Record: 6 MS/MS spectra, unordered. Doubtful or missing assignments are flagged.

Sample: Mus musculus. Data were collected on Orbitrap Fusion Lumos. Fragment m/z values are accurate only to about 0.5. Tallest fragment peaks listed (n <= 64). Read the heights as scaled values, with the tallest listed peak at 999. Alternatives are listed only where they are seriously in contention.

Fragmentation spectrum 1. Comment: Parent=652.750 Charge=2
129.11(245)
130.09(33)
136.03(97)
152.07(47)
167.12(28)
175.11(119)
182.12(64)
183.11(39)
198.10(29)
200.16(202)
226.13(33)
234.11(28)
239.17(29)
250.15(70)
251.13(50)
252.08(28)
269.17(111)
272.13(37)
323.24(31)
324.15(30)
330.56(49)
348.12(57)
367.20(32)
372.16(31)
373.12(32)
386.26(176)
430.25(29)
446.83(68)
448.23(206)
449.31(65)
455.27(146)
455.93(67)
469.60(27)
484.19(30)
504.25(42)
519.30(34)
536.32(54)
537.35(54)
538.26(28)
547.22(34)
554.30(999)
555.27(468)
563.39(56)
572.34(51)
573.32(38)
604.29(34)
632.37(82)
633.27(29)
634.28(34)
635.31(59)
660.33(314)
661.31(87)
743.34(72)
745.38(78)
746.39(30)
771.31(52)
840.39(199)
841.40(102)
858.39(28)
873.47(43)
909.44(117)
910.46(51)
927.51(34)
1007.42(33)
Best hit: AKS(ph)PT(ph)PDGSER - very high
Monoisotopic mass: 1303.4847 Da
Explained intensity: 30%
Protein match: YTH domain-containing protein 1 (Ythdc1, E9Q5K9)
Taxon: Mus musculus
Neutral mass: 1303.485 Da
Fragment matches:
129.11(245) "?"
130.09(33) "?"
136.03(97) "?"
152.07(47) "?"
167.12(28) "?"
175.11(119) "y1+"
182.12(64) "b2-H2O+"
183.11(39) "?"
198.10(29) "?"
200.16(202) "b2+"
226.13(33) "?"
234.11(28) "?"
239.17(29) "?"
250.15(70) "?"
251.13(50) "?"
252.08(28) "?"
269.17(111) "b3-H3PO4+"
272.13(37) "?"
323.24(31) "?"
324.15(30) "?"
330.56(49) "?"
348.12(57) "?"
367.20(32) "b3+"
372.16(31) "?"
373.12(32) "y3-H2O+"
386.26(176) "?"
430.25(29) "y4-H2O+"
446.83(68) "?"
448.23(206) "y4+"
449.31(65) "y4+ 13C"
455.27(146) "?"
455.93(67) "?"
469.60(27) "?"
484.19(30) "?"
504.25(42) "y9-H3PO4++"
519.30(34) "?"
536.32(54) "?"
537.35(54) "?"
538.26(28) "?"
547.22(34) "b5-H3PO4+"
554.30(999) "?"
555.27(468) "?"
563.39(56) "y5+"
572.34(51) "?"
573.32(38) "?"
604.29(34) "?"
632.37(82) "?"
633.27(29) "?"
634.28(34) "?"
635.31(59) "?"
660.33(314) "y6+"
661.31(87) "y6+ 13C"
743.34(72) "y7-H3PO4+"
745.38(78) "?"
746.39(30) "?"
771.31(52) "?"
840.39(199) "y8-H3PO4+"
841.40(102) "?"
858.39(28) "?"
873.47(43) "?"
909.44(117) "?"
910.46(51) "?"
927.51(34) "?"
1007.42(33) "y9-H3PO4+"

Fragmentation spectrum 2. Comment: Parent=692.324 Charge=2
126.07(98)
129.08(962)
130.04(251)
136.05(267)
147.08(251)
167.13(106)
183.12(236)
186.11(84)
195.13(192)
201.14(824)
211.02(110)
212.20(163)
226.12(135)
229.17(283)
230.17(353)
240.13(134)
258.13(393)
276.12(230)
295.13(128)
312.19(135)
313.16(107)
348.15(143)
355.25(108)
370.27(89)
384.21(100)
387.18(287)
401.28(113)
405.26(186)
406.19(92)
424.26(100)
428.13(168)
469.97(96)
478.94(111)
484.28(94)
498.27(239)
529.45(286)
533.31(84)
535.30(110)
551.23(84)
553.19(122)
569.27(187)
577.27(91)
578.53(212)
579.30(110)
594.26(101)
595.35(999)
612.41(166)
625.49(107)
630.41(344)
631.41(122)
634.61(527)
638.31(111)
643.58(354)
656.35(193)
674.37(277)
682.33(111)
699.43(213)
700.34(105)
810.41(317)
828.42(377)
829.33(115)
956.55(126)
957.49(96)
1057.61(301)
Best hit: EEKPSEKT(ph)VEK - high; EEKPS(ph)EKTVEK - very low
The site of the modification is ambiguous.
Monoisotopic mass: 1382.6330 Da
Explained intensity: 27%
Neutral mass: 1382.633 Da
Fragment matches (first sequence):
126.07(98) "?"
129.08(962) "y1-H2O+"
130.04(251) "?"
136.05(267) "?"
147.08(251) "y1+"
167.13(106) "?"
183.12(236) "?"
186.11(84) "?"
195.13(192) "?"
201.14(824) "?"
211.02(110) "?"
212.20(163) "?"
226.12(135) "?"
229.17(283) "?"
230.17(353) "?"
240.13(134) "?"
258.13(393) "y2-H2O+"
276.12(230) "y2+"
295.13(128) "?"
312.19(135) "?"
313.16(107) "?"
348.15(143) "?"
355.25(108) "?"
370.27(89) "b3-NH3+"
384.21(100) "?"
387.18(287) "b3+"
401.28(113) "?"
405.26(186) "?"
406.19(92) "?"
424.26(100) "?"
428.13(168) "?"
469.97(96) "?"
478.94(111) "?"
484.28(94) "b4+"
498.27(239) "?"
529.45(286) "?"
533.31(84) "?"
535.30(110) "?"
551.23(84) "?"
553.19(122) "b5-H2O+"
569.27(187) "?"
577.27(91) "?"
578.53(212) "?"
579.30(110) "?"
594.26(101) "?"
595.35(999) "?"
612.41(166) "?"
625.49(107) "?"
630.41(344) "?"
631.41(122) "?"
634.61(527) "?"
638.31(111) "?"
643.58(354) "precursor-H3PO4++"
656.35(193) "?"
674.37(277) "?"
682.33(111) "b6-H2O+"
699.43(213) "?"
700.34(105) "?"
810.41(317) "b7-H2O+"
828.42(377) "b7+"
829.33(115) "b7+ 13C"
956.55(126) "?"
957.49(96) "?"
1057.61(301) "?"

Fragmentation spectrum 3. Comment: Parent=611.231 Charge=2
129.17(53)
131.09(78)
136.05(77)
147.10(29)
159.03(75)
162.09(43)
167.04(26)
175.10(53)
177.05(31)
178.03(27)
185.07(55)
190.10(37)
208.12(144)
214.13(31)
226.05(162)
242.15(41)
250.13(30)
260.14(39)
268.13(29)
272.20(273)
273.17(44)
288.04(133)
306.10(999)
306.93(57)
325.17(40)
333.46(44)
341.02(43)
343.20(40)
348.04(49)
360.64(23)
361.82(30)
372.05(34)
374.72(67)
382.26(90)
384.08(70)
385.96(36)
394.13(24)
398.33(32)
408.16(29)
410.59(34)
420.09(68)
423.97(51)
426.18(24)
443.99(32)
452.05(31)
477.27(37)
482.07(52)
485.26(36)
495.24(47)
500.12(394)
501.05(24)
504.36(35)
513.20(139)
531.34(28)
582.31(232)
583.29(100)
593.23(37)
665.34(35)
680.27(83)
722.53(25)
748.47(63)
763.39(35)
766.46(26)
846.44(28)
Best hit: SATTT(ph)PSGS(ph)PR - low; SATT(ph)TPSGS(ph)PR - very low; SATTT(ph)PS(ph)GSPR - very low; SAT(ph)TTPSGS(ph)PR - very low
The site of the modification is ambiguous.
Protein match: AP2-associated protein kinase 1 (Aak1, Q3UHJ0)
Taxon: Mus musculus
Neutral mass: 1220.447 Da
Fragment matches (first sequence):
129.17(53) "?"
131.09(78) "a2+"
136.05(77) "?"
147.10(29) "?"
159.03(75) "b2+"
162.09(43) "?"
167.04(26) "?"
175.10(53) "y1+"
177.05(31) "?"
178.03(27) "?"
185.07(55) "?"
190.10(37) "?"
208.12(144) "?"
214.13(31) "?"
226.05(162) "?"
242.15(41) "b3-H2O+"
250.13(30) "?"
260.14(39) "b3+"
268.13(29) "?"
272.20(273) "y2+"
273.17(44) "?"
288.04(133) "?"
306.10(999) "?"
306.93(57) "?"
325.17(40) "?"
333.46(44) "?"
341.02(43) "?"
343.20(40) "b4-H2O+"
348.04(49) "?"
360.64(23) "?"
361.82(30) "?"
372.05(34) "?"
374.72(67) "?"
382.26(90) "y7-H3PO4++"
384.08(70) "?"
385.96(36) "?"
394.13(24) "?"
398.33(32) "y4-H3PO4+"
408.16(29) "?"
410.59(34) "?"
420.09(68) "?"
423.97(51) "?"
426.18(24) "?"
443.99(32) "?"
452.05(31) "?"
477.27(37) "?"
482.07(52) "?"
485.26(36) "y5-H3PO4+"
495.24(47) "?"
500.12(394) "?"
501.05(24) "?"
504.36(35) "?"
513.20(139) "?"
531.34(28) "?"
582.31(232) "y6-H3PO4+"
583.29(100) "?"
593.23(37) "?"
665.34(35) "?"
680.27(83) "y6+"
722.53(25) "?"
748.47(63) "?"
763.39(35) "y7-H3PO4+"
766.46(26) "?"
846.44(28) "?"

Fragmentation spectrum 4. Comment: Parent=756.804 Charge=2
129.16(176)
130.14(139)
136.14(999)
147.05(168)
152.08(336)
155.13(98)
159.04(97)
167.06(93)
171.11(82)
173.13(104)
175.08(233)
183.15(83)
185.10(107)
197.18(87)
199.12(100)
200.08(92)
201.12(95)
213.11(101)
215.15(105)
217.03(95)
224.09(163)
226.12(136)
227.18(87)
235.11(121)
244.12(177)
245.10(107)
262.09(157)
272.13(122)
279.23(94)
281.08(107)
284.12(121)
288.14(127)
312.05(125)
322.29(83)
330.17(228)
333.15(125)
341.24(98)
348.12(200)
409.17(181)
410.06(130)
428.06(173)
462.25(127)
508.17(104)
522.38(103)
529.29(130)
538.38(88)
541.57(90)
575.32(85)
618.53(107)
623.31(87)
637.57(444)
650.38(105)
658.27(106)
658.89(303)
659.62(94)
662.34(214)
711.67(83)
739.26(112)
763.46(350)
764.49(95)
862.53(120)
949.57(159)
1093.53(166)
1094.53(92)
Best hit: T(ph)AS(ph)GSSVTSLEGTR - low; TAS(ph)GS(ph)SVTSLEGTR - very low; T(ph)ASGS(ph)SVTSLEGTR - very low
The site of the modification is ambiguous.
Protein match: Protein NDRG1 (Ndrg1, Q62433)
Taxon: Mus musculus
Neutral mass: 1511.593 Da
Fragment matches (first sequence):
129.16(176) "?"
130.14(139) "?"
136.14(999) "?"
147.05(168) "?"
152.08(336) "?"
155.13(98) "b2-H3PO4+"
159.04(97) "?"
167.06(93) "?"
171.11(82) "?"
173.13(104) "?"
175.08(233) "y1+"
183.15(83) "?"
185.10(107) "?"
197.18(87) "?"
199.12(100) "?"
200.08(92) "?"
201.12(95) "?"
213.11(101) "?"
215.15(105) "?"
217.03(95) "?"
224.09(163) "?"
226.12(136) "?"
227.18(87) "?"
235.11(121) "b2-H2O+"
244.12(177) "?"
245.10(107) "?"
262.09(157) "?"
272.13(122) "?"
279.23(94) "?"
281.08(107) "?"
284.12(121) "?"
288.14(127) "?"
312.05(125) "?"
322.29(83) "?"
330.17(228) "?"
333.15(125) "y3+"
341.24(98) "?"
348.12(200) "?"
409.17(181) "?"
410.06(130) "?"
428.06(173) "?"
462.25(127) "y4+"
508.17(104) "?"
522.38(103) "?"
529.29(130) "?"
538.38(88) "?"
541.57(90) "?"
575.32(85) "y5+"
618.53(107) "?"
623.31(87) "?"
637.57(444) "?"
650.38(105) "?"
658.27(106) "?"
658.89(303) "?"
659.62(94) "?"
662.34(214) "y6+"
711.67(83) "?"
739.26(112) "?"
763.46(350) "y7+"
764.49(95) "y7+ 13C"
862.53(120) "y8+"
949.57(159) "y9+"
1093.53(166) "y11+"
1094.53(92) "y11+ 13C"

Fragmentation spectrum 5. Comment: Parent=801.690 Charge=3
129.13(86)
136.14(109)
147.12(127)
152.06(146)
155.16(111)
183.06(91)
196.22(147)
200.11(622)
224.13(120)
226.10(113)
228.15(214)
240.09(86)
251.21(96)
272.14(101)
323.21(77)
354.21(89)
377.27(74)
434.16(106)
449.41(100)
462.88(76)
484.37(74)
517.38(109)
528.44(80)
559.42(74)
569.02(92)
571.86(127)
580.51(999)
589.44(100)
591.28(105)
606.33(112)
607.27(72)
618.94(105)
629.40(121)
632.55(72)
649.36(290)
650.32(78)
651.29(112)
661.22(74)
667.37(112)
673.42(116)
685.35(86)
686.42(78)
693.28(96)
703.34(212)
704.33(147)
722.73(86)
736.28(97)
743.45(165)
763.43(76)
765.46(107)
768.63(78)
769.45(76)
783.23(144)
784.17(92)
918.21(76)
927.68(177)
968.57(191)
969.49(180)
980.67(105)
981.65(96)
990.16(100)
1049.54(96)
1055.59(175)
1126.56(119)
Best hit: unknown
Neutral mass: 2402.048 Da

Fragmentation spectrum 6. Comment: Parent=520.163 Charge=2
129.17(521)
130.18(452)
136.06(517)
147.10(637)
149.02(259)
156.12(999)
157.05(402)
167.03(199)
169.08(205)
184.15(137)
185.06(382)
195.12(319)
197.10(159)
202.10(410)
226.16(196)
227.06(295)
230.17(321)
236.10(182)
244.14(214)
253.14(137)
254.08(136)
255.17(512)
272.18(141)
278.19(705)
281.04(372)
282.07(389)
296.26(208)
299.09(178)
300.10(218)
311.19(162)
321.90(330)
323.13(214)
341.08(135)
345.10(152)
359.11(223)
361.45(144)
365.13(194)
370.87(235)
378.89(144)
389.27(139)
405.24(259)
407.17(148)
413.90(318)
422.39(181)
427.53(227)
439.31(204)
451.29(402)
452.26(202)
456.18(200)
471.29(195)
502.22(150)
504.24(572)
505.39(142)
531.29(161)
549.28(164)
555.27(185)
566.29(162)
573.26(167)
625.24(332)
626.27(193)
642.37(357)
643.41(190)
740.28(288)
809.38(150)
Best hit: SNS(ph)S(ph)PEMK - moderate; S(ph)NSS(ph)PEMK - very low
The site of the modification is ambiguous.
Protein match: Serine/arginine repetitive matrix protein 2 (Srrm2, Q8BTI8)
Taxon: Mus musculus
Neutral mass: 1038.311 Da
Fragment matches (first sequence):
129.17(521) "y1-H2O+"
130.18(452) "?"
136.06(517) "?"
147.10(637) "y1+"
149.02(259) "?"
156.12(999) "?"
157.05(402) "?"
167.03(199) "?"
169.08(205) "?"
184.15(137) "b2-H2O+"
185.06(382) "b2-NH3+"
195.12(319) "?"
197.10(159) "?"
202.10(410) "b2+"
226.16(196) "?"
227.06(295) "?"
230.17(321) "?"
236.10(182) "?"
244.14(214) "?"
253.14(137) "?"
254.08(136) "?"
255.17(512) "?"
272.18(141) "?"
278.19(705) "y2+"
281.04(372) "?"
282.07(389) "?"
296.26(208) "?"
299.09(178) "?"
300.10(218) "?"
311.19(162) "?"
321.90(330) "?"
323.13(214) "?"
341.08(135) "a3+"
345.10(152) "?"
359.11(223) "?"
361.45(144) "?"
365.13(194) "?"
370.87(235) "?"
378.89(144) "?"
389.27(139) "?"
405.24(259) "?"
407.17(148) "y3+"
413.90(318) "?"
422.39(181) "?"
427.53(227) "?"
439.31(204) "?"
451.29(402) "?"
452.26(202) "?"
456.18(200) "?"
471.29(195) "precursor-H3PO4++"
502.22(150) "?"
504.24(572) "y4+"
505.39(142) "y4+ 13C"
531.29(161) "?"
549.28(164) "?"
555.27(185) "?"
566.29(162) "?"
573.26(167) "y5-H3PO4+"
625.24(332) "?"
626.27(193) "?"
642.37(357) "?"
643.41(190) "?"
740.28(288) "y6-H3PO4+"
809.38(150) "?"